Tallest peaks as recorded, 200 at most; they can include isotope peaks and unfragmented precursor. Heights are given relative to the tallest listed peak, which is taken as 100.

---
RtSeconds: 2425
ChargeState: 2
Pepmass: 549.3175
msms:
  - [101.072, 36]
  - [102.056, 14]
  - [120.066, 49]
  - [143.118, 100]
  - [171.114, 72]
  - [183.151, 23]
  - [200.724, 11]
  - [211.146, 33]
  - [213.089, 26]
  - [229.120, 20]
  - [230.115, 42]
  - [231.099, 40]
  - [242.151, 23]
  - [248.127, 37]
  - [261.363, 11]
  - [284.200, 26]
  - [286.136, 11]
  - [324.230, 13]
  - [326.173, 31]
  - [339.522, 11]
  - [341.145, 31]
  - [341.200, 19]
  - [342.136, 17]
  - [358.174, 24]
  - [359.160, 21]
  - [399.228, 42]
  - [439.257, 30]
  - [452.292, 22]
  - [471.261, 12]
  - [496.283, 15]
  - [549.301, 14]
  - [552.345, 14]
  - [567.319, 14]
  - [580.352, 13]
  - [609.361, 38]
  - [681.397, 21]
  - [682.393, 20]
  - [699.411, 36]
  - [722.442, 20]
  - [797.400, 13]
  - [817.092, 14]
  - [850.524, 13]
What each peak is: {"143.118": "a2+", "171.114": "b2+", "120.066": "y1+", "230.115": "y2-H2O+", "399.228": "b4+", "231.099": "y2-NH3+", "609.361": "b6+", "248.127": "y2+", "101.072": "immonium Q", "699.411": "y6+", "211.146": "int(PI)", "326.173": "int(LDP)", "439.257": "int(LLDP)", "213.089": "int(DP)", "284.200": "b3+", "358.174": "y3-H2O+", "183.151": "int(PI-CO)", "242.151": "int(LQ)", "452.292": "int(PILQ)", "359.160": "y3-NH3+", "681.397": "y6-H2O+", "229.120": "int(LD)", "722.442": "b7+", "496.283": "b5+", "102.056": "y1-H2O+", "324.230": "int(PIL)", "580.352": "int(PILQQ)", "797.400": "y7-NH3+", "850.524": "b8+", "471.261": "y4-H2O+"}
Peptide: GLLDPILQQT, almost certain
PTMs: none | Chemical formula: C49H84N12O16 | Calculated monoisotopic mass: 1096.6128 Da | Mass error: +6.9 ppm | Intensity explained: 83% | Backbone bonds with an ion: 8 of 9 | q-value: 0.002

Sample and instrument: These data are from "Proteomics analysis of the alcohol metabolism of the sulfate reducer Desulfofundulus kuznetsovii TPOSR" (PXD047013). Species of origin: Desulfofundulus sp. TPOSR. Digest: trypsin. Tandem mass spectra were obtained on Orbitrap Exploris 480 by means of HCD fragmentation.